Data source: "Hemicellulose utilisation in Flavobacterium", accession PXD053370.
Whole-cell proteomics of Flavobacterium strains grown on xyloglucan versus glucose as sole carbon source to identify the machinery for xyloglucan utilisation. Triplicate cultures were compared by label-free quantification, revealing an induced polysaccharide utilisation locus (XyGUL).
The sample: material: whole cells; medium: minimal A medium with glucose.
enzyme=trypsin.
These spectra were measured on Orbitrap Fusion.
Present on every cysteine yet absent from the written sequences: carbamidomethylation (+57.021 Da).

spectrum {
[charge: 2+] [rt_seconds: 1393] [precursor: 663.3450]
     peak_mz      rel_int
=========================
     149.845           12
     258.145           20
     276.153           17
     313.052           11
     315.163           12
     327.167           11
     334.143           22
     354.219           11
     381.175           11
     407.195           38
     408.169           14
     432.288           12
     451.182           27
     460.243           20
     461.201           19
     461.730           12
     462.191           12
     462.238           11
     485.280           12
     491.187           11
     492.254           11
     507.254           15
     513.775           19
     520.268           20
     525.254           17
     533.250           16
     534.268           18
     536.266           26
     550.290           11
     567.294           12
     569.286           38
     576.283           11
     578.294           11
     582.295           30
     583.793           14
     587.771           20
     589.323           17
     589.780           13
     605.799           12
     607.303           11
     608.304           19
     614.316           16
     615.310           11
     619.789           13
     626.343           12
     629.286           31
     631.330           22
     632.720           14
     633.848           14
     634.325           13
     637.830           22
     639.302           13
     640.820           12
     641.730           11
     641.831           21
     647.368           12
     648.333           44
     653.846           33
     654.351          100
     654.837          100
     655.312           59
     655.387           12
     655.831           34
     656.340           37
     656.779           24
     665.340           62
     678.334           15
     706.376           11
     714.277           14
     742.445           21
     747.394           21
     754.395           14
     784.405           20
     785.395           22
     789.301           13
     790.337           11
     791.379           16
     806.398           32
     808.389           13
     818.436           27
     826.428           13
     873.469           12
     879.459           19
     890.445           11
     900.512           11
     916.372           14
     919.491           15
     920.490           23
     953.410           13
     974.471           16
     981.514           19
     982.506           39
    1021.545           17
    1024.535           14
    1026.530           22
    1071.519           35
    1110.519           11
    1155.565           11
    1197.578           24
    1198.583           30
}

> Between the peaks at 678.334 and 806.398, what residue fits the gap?
Spacing 128.064 -> glutamine (Q), residue mass 128.059.

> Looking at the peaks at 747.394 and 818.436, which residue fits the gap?
Here the gap is 71.042, a match for alanine (A) with its residue mass of 71.037.

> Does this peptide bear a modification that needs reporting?
None.

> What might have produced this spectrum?
KSEYAVQLMEK
Assignment confidence: 90%

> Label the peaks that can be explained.
258.145: y2-H2O
276.153: y2
327.167: b3-H2O
407.195: y3
460.243: b8++
520.268: y4
648.333: y5
654.837: prec-NH3++
678.334: b6
747.394: y6
806.398: b7
818.436: y7
919.491: b8
981.514: y8
1110.519: y9
1197.578: y10
1198.583: y10 M+1

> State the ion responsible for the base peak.
m/z 654.837 represents prec-NH3++, namely the whole peptide after loss of ammonia.

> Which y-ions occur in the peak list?
y2, y3, y4, y5, y6, y7, y8, y9 and y10.

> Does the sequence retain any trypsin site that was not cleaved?
Yes, 1; the enzyme did not cut after K1.